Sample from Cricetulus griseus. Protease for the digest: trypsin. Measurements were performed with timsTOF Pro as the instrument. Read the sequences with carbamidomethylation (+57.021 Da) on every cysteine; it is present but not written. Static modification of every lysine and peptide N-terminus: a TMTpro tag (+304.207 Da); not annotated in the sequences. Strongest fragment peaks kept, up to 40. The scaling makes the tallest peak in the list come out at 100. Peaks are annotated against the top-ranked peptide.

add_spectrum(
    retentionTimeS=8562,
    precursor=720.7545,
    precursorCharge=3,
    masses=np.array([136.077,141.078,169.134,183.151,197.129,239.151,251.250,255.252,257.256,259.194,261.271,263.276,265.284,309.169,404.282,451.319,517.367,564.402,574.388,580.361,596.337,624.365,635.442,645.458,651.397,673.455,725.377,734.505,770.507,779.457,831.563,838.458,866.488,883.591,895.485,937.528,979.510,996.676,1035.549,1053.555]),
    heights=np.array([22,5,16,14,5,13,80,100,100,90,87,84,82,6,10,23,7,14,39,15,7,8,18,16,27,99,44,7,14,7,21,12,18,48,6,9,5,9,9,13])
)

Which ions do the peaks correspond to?
ion	m/z
y1	451.319
y2	564.402
y3	635.442
y4	734.505
y5	831.563
b3	596.337
b4	725.377
b5	838.458
b6	895.485
b8	1053.555
b8-H2O	1035.549
immonium Y	136.077

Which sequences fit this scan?
GSFEIGGTIYPVAIK (near certain)
Likely interfering peptide: VLGVPIIVQASQAEK [z=3] - b2 517.367, b3 574.388, y2 580.361, y3 651.397, b4 673.455, b5 770.507, y4 779.457, y5 866.488, b6 883.591, y6 937.528, b7 996.676